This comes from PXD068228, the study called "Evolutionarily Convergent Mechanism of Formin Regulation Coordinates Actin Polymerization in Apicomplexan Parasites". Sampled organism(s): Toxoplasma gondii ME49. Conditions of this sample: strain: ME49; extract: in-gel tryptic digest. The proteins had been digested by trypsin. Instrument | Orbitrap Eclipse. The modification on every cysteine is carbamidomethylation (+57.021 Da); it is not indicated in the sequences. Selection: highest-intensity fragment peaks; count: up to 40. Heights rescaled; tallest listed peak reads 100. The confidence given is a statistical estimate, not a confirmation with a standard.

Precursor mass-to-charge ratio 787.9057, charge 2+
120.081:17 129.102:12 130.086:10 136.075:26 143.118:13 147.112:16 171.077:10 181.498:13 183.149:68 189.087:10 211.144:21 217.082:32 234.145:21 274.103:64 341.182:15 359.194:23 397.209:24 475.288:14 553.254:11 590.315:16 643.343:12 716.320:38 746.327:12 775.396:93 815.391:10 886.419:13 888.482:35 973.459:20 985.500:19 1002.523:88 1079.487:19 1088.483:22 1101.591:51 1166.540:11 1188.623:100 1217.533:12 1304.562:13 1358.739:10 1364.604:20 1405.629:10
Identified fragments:
y1-18 129.102
y1-17 130.086
y1 147.112
a2 189.087
b2 217.082
b3 274.103
y4 475.288
y5 590.315
y7 775.396
y8 888.482
b10 985.500
y9 1002.523
y10 1101.591
y11 1188.623
y13 1358.739
Sequence: TDGLSVNLGQDNTLK
Assignment confidence: 0.99
Other candidates: none close
Formula: C65H111N19O26
Monoisotopic mass: 1573.7948 Da
Bond coverage: 10 of 14
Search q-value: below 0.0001
Measured neutral mass: 1573.797 Da